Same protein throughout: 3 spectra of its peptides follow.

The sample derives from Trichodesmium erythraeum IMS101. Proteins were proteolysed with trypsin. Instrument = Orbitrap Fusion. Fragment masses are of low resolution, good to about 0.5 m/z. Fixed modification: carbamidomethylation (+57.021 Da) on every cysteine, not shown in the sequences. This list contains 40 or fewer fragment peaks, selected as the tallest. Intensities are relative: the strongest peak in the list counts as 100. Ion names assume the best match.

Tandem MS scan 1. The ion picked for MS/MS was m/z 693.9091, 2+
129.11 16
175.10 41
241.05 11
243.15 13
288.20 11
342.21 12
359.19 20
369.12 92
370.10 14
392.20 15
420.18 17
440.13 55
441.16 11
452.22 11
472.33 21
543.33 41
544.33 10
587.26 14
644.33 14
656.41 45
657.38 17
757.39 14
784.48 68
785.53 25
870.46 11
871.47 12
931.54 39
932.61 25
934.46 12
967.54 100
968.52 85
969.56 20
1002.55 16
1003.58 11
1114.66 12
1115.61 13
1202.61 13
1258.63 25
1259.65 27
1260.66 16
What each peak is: {"175.10": "y1 +R", "644.33": "y5", "757.39": "y6 +L", "870.46": "y7 +L", "967.54": "y8 +P", "1114.66": "y9 +F", "1258.63": "y11 +GS", "420.18": "b4", "871.47": "b8", "392.20": "a4"}
Match: KGSFPLLQILDR (0.99)

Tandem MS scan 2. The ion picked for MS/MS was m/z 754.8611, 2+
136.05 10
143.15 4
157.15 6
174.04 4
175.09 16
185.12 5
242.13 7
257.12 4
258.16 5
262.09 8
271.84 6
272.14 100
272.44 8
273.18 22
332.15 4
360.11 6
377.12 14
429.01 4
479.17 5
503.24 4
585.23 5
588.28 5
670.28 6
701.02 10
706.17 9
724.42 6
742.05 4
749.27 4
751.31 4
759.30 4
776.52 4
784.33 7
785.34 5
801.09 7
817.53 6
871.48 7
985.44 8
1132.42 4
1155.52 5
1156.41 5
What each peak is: {"175.09": "y1 +R", "272.14": "y2 +P", "670.28": "y6", "784.33": "y7 +N", "871.48": "y8 +S", "985.44": "y9 +N", "1132.42": "y10 +F", "262.09": "b2 +FN", "377.12": "b3 +D", "157.15": "y1-18", "360.11": "b3-17"}
Match: FNDFNSNGLLDPR (0.99)

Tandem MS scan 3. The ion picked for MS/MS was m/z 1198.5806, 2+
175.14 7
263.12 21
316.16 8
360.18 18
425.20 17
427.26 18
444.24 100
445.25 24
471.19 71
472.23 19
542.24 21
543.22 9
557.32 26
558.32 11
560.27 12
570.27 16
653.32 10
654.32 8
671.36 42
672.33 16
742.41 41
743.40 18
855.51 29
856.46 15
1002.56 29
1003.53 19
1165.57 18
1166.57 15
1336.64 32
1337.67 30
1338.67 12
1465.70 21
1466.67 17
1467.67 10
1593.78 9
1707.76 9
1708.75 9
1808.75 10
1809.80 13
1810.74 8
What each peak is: {"175.14": "y1 +R", "444.24": "y4 +PAT", "557.32": "y5 +L", "671.36": "y6 +N", "742.41": "y7 +A", "855.51": "y8 +L", "1002.56": "y9 +F", "1165.57": "y10 +Y", "1336.64": "y12 +GN", "1465.70": "y13 +E", "1593.78": "y14 +Q", "1808.75": "y16 +TN", "427.26": "y4-17", "653.32": "y6-18", "471.19": "b4-18", "570.27": "b5-18", "560.27": "a5", "1707.76": "y15 or b15-18", "445.25": "y4 M+1", "472.23": "b4-18 M+1", "558.32": "y5 M+1", "672.33": "y6 M+1", "743.40": "y7 M+1", "856.46": "y8 M+1", "1003.53": "y9 M+1", "1166.57": "y10 M+1", "1337.67": "y12 M+1", "1466.67": "y13 M+1", "1809.80": "y16 M+1"}
Match: EPFDVTNQEGNYFLANLPATR (0.99)

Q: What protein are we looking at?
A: Cna B-type (Tery_3498, Q10YT6).